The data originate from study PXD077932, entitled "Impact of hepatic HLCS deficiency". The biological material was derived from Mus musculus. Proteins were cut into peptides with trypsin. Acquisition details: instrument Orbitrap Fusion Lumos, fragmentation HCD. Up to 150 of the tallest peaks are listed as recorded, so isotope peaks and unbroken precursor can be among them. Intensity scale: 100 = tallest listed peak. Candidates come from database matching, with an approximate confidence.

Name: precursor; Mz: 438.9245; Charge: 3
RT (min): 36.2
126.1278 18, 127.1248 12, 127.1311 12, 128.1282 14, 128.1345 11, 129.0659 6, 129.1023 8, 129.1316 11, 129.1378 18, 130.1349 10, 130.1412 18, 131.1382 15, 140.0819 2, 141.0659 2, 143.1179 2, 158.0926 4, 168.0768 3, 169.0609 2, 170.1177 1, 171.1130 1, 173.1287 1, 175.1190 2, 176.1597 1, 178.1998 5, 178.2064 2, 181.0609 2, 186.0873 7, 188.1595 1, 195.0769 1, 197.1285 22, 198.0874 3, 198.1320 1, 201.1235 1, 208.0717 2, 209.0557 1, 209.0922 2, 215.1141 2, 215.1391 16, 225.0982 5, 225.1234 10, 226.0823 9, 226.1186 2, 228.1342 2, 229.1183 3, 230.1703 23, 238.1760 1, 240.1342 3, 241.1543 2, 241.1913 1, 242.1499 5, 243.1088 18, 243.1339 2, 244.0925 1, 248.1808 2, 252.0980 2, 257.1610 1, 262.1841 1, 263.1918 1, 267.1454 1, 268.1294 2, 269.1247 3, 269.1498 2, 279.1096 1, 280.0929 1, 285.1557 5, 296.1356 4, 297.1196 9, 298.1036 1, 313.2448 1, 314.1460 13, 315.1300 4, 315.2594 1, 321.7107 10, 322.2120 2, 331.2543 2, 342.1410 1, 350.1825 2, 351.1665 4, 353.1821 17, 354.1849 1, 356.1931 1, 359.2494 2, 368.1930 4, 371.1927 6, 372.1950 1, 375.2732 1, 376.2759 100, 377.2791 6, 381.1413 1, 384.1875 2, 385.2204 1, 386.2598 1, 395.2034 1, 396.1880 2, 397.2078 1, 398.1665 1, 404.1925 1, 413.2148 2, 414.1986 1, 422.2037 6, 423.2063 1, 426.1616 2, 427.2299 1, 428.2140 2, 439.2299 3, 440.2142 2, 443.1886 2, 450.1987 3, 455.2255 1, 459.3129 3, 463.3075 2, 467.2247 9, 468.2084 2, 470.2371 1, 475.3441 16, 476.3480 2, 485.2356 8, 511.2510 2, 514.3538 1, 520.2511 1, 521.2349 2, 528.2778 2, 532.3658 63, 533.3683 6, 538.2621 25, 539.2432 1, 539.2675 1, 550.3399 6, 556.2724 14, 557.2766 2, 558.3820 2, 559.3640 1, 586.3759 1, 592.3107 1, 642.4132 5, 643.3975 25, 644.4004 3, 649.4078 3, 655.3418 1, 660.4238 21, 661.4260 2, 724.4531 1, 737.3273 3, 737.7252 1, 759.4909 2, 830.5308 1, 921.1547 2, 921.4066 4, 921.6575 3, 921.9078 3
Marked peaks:
- y1 +K(+229.16), 376.2759
- y2 +V, 475.3441
- y2^2, 238.1760
- y3 +G, 532.3658
- y4 +Q, 660.4238
- y5 +V, 759.4909
- y6 +A, 830.5308
- b2 +EI, 243.1339
- b3 +Q, 371.1927
- b4 +N, 485.2356
- b5 +A, 556.2724
- b6 +V, 655.3418
- y1-17, 359.2494
- y3-18, 514.3538
- y4-18, 642.4132
- y4-17, 643.3975
- b2-18, 225.1234
- b3-18, 353.1821
- b4-18, 467.2247
- b4-17, 468.2084
- b5-18, 538.2621
- b5-17, 539.2432
- a2, 215.1391
- a5, 528.2778
- int. AV-28, 143.1179
- int. NA-28, 158.0926
- int. AV, 171.1130
- int. NA, 186.0873
- int. QN-28, 215.1141
- int. VQ, 228.1342
- int. IQ, 242.1499
- int. QN, 243.1088
- int. NAV, 285.1557
- int. QNA, 314.1460
- int. IQN, 356.1931
- int. QNAV, 413.2148
- int. IQNA, 427.2299
- intact tag, 230.1703
- reporter, 126.1278
- reporter, 127.1248
- reporter, 127.1311
- reporter, 128.1282
- reporter, 128.1345
- reporter, 129.1316
- reporter, 129.1378
- reporter, 130.1349
- reporter, 130.1412
- reporter, 131.1382
- b3-18 13C, 354.1849
- b3 13C, 372.1950
- y1 13C, 377.2791
- y2 13C, 476.3480
- y3 13C, 533.3683
- b5-18 13C, 539.2675
- b5 13C, 557.2766
- y4-17 13C, 644.4004
- y4 13C, 661.4260
ID: EIQNAVQGVK(+229.16) - almost certain, 99%
Precursor error: +0.8 ppm
Matched intensity: 71%
Bonds covered: 8 of 9
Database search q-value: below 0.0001
Source protein: Clusterin (Clu, Q06890)
Order not shown by the fragments: E1-I2